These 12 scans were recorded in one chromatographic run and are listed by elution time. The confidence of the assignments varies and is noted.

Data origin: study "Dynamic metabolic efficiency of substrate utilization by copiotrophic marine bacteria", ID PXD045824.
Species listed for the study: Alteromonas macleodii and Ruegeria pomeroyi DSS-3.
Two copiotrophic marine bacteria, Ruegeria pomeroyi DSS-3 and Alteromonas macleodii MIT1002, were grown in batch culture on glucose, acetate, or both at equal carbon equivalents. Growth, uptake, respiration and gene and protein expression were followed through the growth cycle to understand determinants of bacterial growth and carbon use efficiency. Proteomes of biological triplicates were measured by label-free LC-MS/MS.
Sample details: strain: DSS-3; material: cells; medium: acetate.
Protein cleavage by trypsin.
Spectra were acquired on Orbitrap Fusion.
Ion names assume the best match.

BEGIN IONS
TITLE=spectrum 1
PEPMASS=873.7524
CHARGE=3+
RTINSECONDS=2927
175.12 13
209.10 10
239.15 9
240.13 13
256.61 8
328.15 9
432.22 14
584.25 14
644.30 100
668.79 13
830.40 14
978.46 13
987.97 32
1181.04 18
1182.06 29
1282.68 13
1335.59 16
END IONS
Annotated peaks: 175.12 (y1); 209.10 (int. AH); 239.15 (b2-H2O); 240.13 (b2-NH3); 432.22 (y3); 584.25 (y10^2); 644.30 (y5); 1181.04 (y22^2); 1335.59 (y12)
Ranked matches: {"KQPVMRPSDATAPAHAEADPDQER at M+2": "high, 90%"}
Mods: none
Formula: C108H173N35O39S
Share of listed intensity explained: 61%
Organism: Ruegeria pomeroyi

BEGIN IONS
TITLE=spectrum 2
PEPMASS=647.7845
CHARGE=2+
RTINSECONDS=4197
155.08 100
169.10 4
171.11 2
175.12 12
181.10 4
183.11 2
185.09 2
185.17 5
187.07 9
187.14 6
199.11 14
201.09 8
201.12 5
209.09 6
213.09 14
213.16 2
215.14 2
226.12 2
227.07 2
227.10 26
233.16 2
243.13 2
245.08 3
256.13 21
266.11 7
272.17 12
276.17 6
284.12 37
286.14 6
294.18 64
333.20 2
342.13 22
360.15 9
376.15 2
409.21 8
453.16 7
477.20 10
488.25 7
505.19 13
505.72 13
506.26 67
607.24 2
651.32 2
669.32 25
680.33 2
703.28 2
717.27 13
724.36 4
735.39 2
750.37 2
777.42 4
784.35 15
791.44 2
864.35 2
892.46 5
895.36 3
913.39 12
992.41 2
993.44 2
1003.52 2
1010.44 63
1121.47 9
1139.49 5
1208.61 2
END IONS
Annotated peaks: 155.08 (b2); 185.09 (int. PD-CO); 199.11 (int. PE-CO); 209.09 (int. PE-H2O); 213.09 (int. PD); 227.07 (int. ED-H2O); 227.10 (int. PE); 245.08 (int. ED); 256.13 (a3); 266.11 (b3-H2O); 276.17 (y2-H2O); 284.12 (b3); 294.18 (y2); 342.13 (int. PED); 360.15 (int. PDF); 376.15 (int. DYP); 409.21 (y3); 488.25 (y4-H2O); 505.19 (int. PEDY); 505.72 (y8^2); 506.26 (y4); 607.24 (b6-H2O); 651.32 (y5-H2O); 669.32 (y5); 717.27 (int. PEDYPD); 784.35 (y6); 913.39 (y7); 1010.44 (y8); 1121.47 (y9-H2O); 1139.49 (y9)
Ranked matches: {"GPEPEDYPDFK at M+1": "very high, 99%"}
Mods: none
Formula: C59H80N12O21
Share of listed intensity explained: 81%
Organism: Ruegeria pomeroyi

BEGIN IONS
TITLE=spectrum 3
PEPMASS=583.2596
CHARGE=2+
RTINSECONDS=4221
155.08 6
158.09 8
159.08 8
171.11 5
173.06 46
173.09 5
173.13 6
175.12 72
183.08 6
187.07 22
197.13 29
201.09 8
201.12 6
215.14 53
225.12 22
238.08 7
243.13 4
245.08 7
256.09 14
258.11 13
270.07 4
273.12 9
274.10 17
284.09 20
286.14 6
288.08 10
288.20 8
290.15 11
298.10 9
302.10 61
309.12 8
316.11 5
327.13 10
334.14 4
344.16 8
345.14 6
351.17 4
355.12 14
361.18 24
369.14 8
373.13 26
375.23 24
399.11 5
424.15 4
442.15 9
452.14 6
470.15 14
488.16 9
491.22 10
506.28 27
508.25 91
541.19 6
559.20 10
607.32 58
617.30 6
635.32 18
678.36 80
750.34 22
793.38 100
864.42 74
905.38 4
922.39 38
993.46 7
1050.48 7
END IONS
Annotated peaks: 158.09 (y1-NH3); 159.08 (int. GE-CO); 171.11 (int. AV); 173.06 (b2); 173.09 (int. EA-CO); 175.12 (y1); 183.08 (int. EA-H2O); 187.07 (int. GE); 201.09 (int. EA); 258.11 (int. GEA); 273.12 (y2-NH3); 274.10 (a3); 284.09 (b3-H2O); 286.14 (int. DAV); 290.15 (y2); 298.10 (int. EAD-H2O); 302.10 (b3); 316.11 (int. EAD); 334.14 (int. FAD); 344.16 (y3-NH3); 345.14 (a4); 355.12 (b4-H2O); 361.18 (y3); 373.13 (b4); 470.15 (b5-H2O); 488.16 (b5); 491.22 (y4-NH3); 508.25 (y4); 541.19 (b6-H2O); 559.20 (b6); 607.32 (y5); 678.36 (y6); 793.38 (y7); 864.42 (y8); 993.46 (y9); 1050.48 (y10)
Ranked matches: {"N(+0.98)GEADAVFADR": "very high, 99%"}
Mods: deamidation on N1
Formula: C48H72N14O20
Share of listed intensity explained: 70%
Organism: Ruegeria pomeroyi

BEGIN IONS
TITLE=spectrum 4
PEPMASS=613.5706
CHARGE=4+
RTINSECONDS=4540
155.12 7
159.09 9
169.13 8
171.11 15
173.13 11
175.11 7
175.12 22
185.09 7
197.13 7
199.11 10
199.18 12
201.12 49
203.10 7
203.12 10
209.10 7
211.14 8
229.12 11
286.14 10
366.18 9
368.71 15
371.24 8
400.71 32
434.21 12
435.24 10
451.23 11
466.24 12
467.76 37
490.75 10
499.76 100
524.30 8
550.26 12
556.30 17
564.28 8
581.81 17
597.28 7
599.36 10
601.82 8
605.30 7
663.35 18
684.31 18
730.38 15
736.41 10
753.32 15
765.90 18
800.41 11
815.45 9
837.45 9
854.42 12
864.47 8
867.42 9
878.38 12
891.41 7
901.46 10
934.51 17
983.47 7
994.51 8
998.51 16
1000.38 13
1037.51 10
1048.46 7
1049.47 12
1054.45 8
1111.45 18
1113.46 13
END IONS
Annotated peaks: 175.12 (y1); 201.12 (a2); 229.12 (b2); 366.18 (b3); 466.24 (y4); 556.30 (y22^4); 597.28 (y5); 684.31 (y6); 854.42 (y8); 983.47 (y9)
Ranked matches: {"LDHALAASGVKPVHAEGLSMGYAR at M+1": "high, 90%"}
Mods: none
Formula: C107H172N32O32S
Share of listed intensity explained: 19%
Organism: Ruegeria pomeroyi

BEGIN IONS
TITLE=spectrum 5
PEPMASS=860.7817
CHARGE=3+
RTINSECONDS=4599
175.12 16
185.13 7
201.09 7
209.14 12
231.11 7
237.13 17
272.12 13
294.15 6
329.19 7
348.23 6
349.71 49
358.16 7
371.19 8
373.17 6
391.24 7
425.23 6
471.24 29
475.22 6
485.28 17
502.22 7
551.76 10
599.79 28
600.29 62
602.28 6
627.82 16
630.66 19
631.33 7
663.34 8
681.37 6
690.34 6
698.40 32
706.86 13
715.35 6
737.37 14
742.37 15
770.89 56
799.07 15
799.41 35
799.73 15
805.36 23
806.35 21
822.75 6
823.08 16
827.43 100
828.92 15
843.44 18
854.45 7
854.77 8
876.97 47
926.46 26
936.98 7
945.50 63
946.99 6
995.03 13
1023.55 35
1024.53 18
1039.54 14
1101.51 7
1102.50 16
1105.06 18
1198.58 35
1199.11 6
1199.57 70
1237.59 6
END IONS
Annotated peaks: 175.12 (y1); 185.13 (b2); 209.14 (int. VH-CO); 237.13 (int. VH); 294.15 (int. GVH); 349.71 (y6^2); 371.19 (b4); 485.28 (y4); 627.82 (b13^2); 663.34 (b14^2); 681.37 (y6-NH3); 690.34 (b7); 698.40 (y6); 706.86 (y14^2); 742.37 (y15^2); 770.89 (y16^2); 799.07 (y24^3); 799.41 (y24^3+i); 822.75 (y25^3); 823.08 (y25^3+i); 827.43 (y17^2); 854.45 (prec-H2O^3); 854.77 (prec-NH3^3); 876.97 (y18^2); 926.46 (b9); 936.98 (y19-NH3^2); 945.50 (y19^2); 995.03 (y20^2); 1023.55 (y21^2); 1039.54 (b10); 1105.06 (y22^2)
Ranked matches: {"LAGEYGVHVLGASAPVSTGDGRPVNR at M+1": "very high, 99%"}
Mods: none
Formula: C111H179N35O36
Share of listed intensity explained: 57%
Organism: Ruegeria pomeroyi

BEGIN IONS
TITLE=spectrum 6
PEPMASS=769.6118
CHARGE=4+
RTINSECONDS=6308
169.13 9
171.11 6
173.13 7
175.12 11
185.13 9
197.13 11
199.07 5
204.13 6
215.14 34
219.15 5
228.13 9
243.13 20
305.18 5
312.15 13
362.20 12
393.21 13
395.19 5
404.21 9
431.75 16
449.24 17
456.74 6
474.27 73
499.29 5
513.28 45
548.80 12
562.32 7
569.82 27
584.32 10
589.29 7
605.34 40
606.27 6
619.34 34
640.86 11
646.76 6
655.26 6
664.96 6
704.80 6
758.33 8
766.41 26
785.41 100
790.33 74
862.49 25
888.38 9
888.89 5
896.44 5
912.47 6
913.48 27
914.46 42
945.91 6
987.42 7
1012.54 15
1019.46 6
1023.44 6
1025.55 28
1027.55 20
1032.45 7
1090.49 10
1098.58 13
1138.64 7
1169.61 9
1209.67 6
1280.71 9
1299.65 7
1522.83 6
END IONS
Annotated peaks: 204.13 (y2); 228.13 (int. AVG); 305.18 (y3); 312.15 (int. PVD); 362.20 (y4); 449.24 (y5); 562.32 (y6); 619.34 (y7); 655.26 (b12^2); 704.80 (b13^2); 766.41 (y8); 790.33 (b15^2); 888.38 (b17^2); 896.44 (y9-NH3); 913.48 (y9); 945.91 (b18^2); 987.42 (b19-H2O^2); 1012.54 (y10); 1023.44 (b20-NH3^2); 1299.65 (y13)
Ranked matches: {"GVMPM(+15.99)HC(+57.02)SANHAVGNPVDTAVFFGLSGTGK at M+1": "low, 55%", "GVM(+15.99)PMHC(+57.02)SANHAVGNPVDTAVFFGLSGTGK at M+1": "very low, 35%"}
The peaks do not settle the modification site.
Organism: Ruegeria pomeroyi

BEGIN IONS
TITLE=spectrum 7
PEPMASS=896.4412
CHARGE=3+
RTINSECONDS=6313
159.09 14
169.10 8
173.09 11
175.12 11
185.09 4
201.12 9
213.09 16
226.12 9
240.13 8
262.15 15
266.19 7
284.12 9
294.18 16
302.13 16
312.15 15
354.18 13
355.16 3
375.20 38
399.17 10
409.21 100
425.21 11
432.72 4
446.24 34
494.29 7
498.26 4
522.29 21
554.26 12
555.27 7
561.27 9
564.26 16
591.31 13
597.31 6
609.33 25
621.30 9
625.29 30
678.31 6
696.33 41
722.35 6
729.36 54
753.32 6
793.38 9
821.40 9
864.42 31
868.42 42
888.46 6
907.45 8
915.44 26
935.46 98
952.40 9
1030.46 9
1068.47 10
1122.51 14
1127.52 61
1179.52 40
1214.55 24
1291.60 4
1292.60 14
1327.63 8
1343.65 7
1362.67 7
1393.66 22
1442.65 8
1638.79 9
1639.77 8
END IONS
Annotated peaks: 159.09 (immonium W); 169.10 (b2); 185.09 (int. AP(+15.99)); 201.12 (int. LS); 213.09 (int. PD); 226.12 (int. PQ); 240.13 (int. APA); 284.12 (int. PAD); 312.15 (int. PVD); 354.18 (b4); 355.16 (int. PADA); 375.20 (y3); 399.17 (int. PDW); 425.21 (b5); 446.24 (y4); 554.26 (int. PQGAAE); 561.27 (y5); 564.26 (y10^2); 609.33 (int. PVDLSP); 625.29 (b7); 678.31 (b8-H2O); 696.33 (b8); 729.36 (y7); 793.38 (b9); 864.42 (b10); 907.45 (a11); 915.44 (y8); 935.46 (b11); 1030.46 (y9); 1127.52 (y10); 1214.55 (y11); 1327.63 (y12); 1343.65 (prec^2); 1442.65 (y13); 1638.79 (y15)
Ranked matches: {"APQGAAEAPAAP(+15.99)PVDLSPDWPADAPMK at M+1": "very low, 30%", "APQGAAEAPAAPP(+15.99)VDLSPDWPADAPMK at M+1": "very low, 10%"}
The peaks do not settle the modification site.

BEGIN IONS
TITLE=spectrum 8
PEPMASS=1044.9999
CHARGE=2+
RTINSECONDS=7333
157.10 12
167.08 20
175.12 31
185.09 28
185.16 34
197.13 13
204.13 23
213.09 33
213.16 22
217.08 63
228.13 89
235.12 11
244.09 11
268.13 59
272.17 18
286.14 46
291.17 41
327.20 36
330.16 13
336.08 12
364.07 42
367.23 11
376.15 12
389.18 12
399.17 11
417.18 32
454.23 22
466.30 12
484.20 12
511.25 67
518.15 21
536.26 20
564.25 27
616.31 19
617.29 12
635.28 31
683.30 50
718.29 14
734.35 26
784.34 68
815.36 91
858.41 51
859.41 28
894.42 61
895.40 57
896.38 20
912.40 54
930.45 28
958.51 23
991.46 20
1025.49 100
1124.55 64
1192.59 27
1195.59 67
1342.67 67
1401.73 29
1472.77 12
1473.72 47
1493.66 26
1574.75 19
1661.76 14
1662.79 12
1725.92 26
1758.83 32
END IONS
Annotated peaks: 157.10 (int. PS-CO); 167.08 (int. PS-H2O); 185.09 (int. PS); 185.16 (int. VL-CO); 204.13 (y2); 213.16 (int. VL); 217.08 (b2); 268.13 (int. PST-H2O); 286.14 (int. PST); 291.17 (y3); 330.16 (b3); 417.18 (int. PSTM); 454.23 (y4); 511.25 (y5); 564.25 (int. PSTMF); 635.28 (int. PSTMFA); 683.30 (y7); 784.34 (y8); 912.40 (y9); 1025.49 (y10); 1124.55 (y11); 1195.59 (y12); 1342.67 (y13); 1473.72 (y14); 1574.75 (y15); 1758.83 (y17)
Ranked matches: {"TDIPSTMFAVLQTGDGYSGK at M+1": "very high, 99%"}
Mods: none
Formula: C91H142N22O32S
Share of listed intensity explained: 52%
Organism: Ruegeria pomeroyi

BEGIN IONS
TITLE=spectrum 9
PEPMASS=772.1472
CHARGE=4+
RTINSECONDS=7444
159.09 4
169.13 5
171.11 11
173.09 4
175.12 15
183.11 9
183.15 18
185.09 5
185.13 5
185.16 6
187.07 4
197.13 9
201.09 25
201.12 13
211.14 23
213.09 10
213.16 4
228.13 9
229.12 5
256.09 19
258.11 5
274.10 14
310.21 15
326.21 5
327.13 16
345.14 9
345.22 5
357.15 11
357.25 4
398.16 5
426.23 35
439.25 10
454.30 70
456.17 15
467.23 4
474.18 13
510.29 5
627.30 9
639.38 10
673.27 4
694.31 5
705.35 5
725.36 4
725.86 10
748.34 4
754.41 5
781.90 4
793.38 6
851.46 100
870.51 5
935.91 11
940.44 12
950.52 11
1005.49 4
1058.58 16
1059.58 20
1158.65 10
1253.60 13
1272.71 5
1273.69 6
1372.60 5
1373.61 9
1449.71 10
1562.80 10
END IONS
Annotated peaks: 169.13 (int. PV-CO); 173.09 (int. EA-CO); 183.15 (int. PI-CO); 185.09 (int. PD-CO); 185.16 (int. IV-CO); 187.07 (int. EG); 197.13 (int. PV); 201.09 (int. EA); 201.12 (int. VE-CO); 211.14 (int. PI); 213.09 (int. PD); 213.16 (int. IV); 229.12 (int. VE); 256.09 (b3-H2O); 274.10 (b3); 310.21 (int. PIV); 327.13 (b4-H2O); 345.14 (b4); 357.25 (y3); 398.16 (int. PDNA); 426.23 (y8^2); 439.25 (int. EPIV); 454.30 (y4); 456.17 (b5-H2O); 474.18 (b5); 510.29 (int. PIVEA); 639.38 (y6); 754.41 (y7); 851.46 (y8); 950.52 (y9)
Ranked matches: {"GSEAEPIVEAAMFEGHAPVLVVPDNAPPLK at M+1": "high, 90%"}
Mods: none
Formula: C139H218N34O43S
Share of listed intensity explained: 64%
Organism: Ruegeria pomeroyi

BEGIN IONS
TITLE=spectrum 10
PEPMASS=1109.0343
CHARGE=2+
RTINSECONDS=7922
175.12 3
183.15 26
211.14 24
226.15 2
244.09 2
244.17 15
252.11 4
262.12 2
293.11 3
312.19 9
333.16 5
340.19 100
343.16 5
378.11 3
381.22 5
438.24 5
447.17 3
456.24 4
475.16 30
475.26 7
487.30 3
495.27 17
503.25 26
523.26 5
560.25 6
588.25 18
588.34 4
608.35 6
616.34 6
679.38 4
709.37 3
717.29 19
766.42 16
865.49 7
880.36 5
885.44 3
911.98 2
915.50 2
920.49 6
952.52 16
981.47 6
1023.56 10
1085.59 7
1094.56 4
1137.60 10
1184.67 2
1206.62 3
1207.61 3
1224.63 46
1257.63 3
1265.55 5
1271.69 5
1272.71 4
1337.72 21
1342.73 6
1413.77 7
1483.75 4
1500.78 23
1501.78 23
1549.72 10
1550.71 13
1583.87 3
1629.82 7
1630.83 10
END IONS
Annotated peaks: 183.15 (int. PL-CO); 211.14 (int. PL); 226.15 (y2-H2O); 244.17 (y2); 252.11 (int. GGH); 293.11 (int. EY); 340.19 (int. PLE); 378.11 (b3); 381.22 (y3); 438.24 (y4); 447.17 (a4); 475.16 (b4); 495.27 (y5); 503.25 (int. YPLE); 560.25 (a5); 588.25 (b5); 608.35 (y6); 616.34 (int. PLEYI); 679.38 (y7); 717.29 (b6); 766.42 (y8); 865.49 (y9); 880.36 (b7); 911.98 (y18-NH3^2); 920.49 (y18^2); 952.52 (y10); 1023.56 (y11); 1137.60 (y12); 1206.62 (y13-H2O); 1207.61 (y13-NH3); 1224.63 (y13); 1265.55 (b11); 1337.72 (y14); 1483.75 (y15-NH3); 1500.78 (y15); 1501.78 (y15+i); 1629.82 (y16); 1630.83 (y16+i)
Ranked matches: {"C(+39.99)AYPLEYISNASVSALGGHPK": "moderate, 70%"}

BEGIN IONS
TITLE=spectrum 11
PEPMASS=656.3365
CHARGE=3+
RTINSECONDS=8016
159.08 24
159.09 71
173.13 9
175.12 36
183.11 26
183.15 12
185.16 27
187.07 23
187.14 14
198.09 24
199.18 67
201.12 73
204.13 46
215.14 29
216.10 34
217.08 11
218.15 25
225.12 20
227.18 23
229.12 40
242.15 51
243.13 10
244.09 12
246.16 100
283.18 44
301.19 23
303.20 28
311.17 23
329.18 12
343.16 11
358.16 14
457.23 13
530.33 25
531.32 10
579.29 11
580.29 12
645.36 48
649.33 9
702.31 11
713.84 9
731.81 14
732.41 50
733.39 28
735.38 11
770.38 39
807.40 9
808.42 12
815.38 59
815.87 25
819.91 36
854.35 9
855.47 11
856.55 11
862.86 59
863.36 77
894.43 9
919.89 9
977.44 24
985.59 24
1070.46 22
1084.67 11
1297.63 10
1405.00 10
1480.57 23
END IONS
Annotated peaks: 198.09 (b3-H2O); 201.12 (y2-NH3); 216.10 (b3); 218.15 (y2); 301.19 (a4); 311.17 (b4-H2O); 329.18 (b4); 530.33 (y5); 645.36 (y6); 649.33 (y12^2); 713.84 (y13^2); 770.38 (y14^2); 807.40 (b8); 819.91 (y15^2); 1297.63 (y12)
Ranked matches: {"GGTLVLEDVESLSDALQAK with a sodium ion in place of a proton (+21.982 Da) (unlocalised)": "high, 90%"}
Organism: Ruegeria pomeroyi

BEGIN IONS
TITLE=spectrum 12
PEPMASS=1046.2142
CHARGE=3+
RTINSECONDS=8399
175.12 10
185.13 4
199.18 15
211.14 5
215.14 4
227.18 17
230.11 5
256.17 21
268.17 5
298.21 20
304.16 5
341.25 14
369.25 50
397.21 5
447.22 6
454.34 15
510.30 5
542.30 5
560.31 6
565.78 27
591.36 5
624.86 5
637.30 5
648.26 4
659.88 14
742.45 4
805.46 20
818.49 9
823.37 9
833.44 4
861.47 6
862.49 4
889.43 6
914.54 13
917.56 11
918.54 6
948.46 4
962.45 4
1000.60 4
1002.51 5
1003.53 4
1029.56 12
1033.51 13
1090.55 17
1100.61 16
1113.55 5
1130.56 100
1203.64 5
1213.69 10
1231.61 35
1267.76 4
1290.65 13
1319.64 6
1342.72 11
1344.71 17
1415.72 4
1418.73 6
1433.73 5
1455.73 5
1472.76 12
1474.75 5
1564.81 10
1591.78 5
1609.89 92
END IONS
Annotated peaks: 175.12 (y1); 185.13 (int. AL); 199.18 (a2); 211.14 (int. PL); 215.14 (int. LT); 227.18 (b2); 230.11 (int. TQ); 304.16 (y2); 565.78 (y9^2); 591.36 (b5); 637.30 (y5); 659.88 (b12^2); 818.49 (b7); 823.37 (y6); 917.56 (b8); 1000.60 (b9-H2O); 1003.53 (b19^2); 1033.51 (y8); 1100.61 (b21^2); 1113.55 (y9-NH3); 1130.56 (y9); 1231.61 (y10); 1344.71 (y11); 1415.72 (y12); 1455.73 (y13-NH3); 1472.76 (y13); 1564.81 (b14)
Ranked matches: {"ILNHLLNVTTQAMDVGALTPPLWGFEER at M+1": "very high, 99%"}
Mods: none
Formula: C142H223N37O41S
Share of listed intensity explained: 47%
Organism: Ruegeria pomeroyi